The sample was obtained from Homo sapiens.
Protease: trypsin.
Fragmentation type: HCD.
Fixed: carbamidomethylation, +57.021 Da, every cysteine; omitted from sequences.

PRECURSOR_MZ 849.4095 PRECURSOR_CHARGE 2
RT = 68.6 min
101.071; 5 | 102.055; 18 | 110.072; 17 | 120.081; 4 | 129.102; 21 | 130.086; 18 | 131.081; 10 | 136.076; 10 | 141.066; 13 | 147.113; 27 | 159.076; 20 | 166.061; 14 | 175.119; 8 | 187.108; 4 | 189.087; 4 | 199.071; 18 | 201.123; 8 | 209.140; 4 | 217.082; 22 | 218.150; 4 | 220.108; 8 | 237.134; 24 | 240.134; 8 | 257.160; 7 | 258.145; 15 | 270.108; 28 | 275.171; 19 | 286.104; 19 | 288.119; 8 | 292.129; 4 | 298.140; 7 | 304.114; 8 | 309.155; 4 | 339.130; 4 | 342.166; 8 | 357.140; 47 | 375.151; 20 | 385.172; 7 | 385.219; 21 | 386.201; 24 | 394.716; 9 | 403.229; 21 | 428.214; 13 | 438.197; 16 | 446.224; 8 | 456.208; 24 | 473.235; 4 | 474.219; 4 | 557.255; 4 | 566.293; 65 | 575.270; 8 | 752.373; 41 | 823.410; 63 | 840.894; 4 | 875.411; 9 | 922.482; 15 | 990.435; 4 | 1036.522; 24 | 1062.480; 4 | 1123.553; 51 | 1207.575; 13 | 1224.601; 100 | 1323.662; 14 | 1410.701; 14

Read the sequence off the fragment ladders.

Precursor m/z 849.4095 at 2+ works out to 1696.804 Da neutral mass.

With water plus a proton (19.018) as the starting point, the y ladder from the C-terminus reads:
y1 147.113: +128.095 = K
y2 275.171: +128.058 = Q
y3 403.229: +128.058 = Q
y4 566.293: +163.064 = Y
y5 752.373: +186.080 = W
y6 823.410: +71.037 = A
y ion 1224.601: +401.191 = unidentified residues
y ion 1323.662: +99.061 = V
y ion 1410.701: +87.039 = S
Taking the last y ion from MH+ leaves 287.11 = perhaps T + W (order unknown)

Start at 1.007 (a proton) and follow the b series from the N-terminus:
b2 159.076: +158.069 = perhaps A + S, or G + T (order unknown)
b3 288.119: +129.043 = maybe E
b4 375.151: +87.032 = S
b5 474.219: +99.068 = V
b ion 875.411: +401.192 = unidentified residues

From these steps alone: <158.069><129.043>SV<401.192>AWYQQK.

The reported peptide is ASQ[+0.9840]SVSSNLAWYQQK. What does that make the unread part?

Gap 158.069 -> AS (158.069)
Gap 129.043 -> Q[+0.9840] (129.043)
Gap 401.192 -> SSNL (401.191)
Total: 1696.806 Da calculated, 1696.804 Da from the precursor.

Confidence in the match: 99%
Peak assignments: 101.071 -> immonium Q, 129.102 -> y1-H2O, 130.086 -> y1-NH3, 131.081 -> a2, 136.076 -> immonium Y, 141.066 -> b2-H2O, 147.113 -> y1, 159.076 -> b2, 187.108 -> SV internal, 189.087 -> SQ[+0.9840]-CO internal, 199.071 -> SQ[+0.9840]-H2O internal, 217.082 -> SQ[+0.9840] internal, 257.160 -> y2-H2O, 258.145 -> y2-NH3, 270.108 -> b3-H2O, 275.171 -> y2, 286.104 -> SQ[+0.9840]S-H2O internal, 288.119 -> b3, 292.129 -> YQ internal, 304.114 -> SQ[+0.9840]S internal, 357.140 -> b4-H2O, 375.151 -> b4, 385.219 -> y3-H2O, 386.201 -> y3-NH3, 403.229 -> y3, 446.224 -> a5, 456.208 -> b5-H2O, 474.219 -> b5, 566.293 -> y4, 752.373 -> y5, 823.410 -> y6, 840.894 -> prec-NH3++, 875.411 -> b9, 1207.575 -> y10-NH3, 1224.601 -> y10, 1323.662 -> y11, 1410.701 -> y12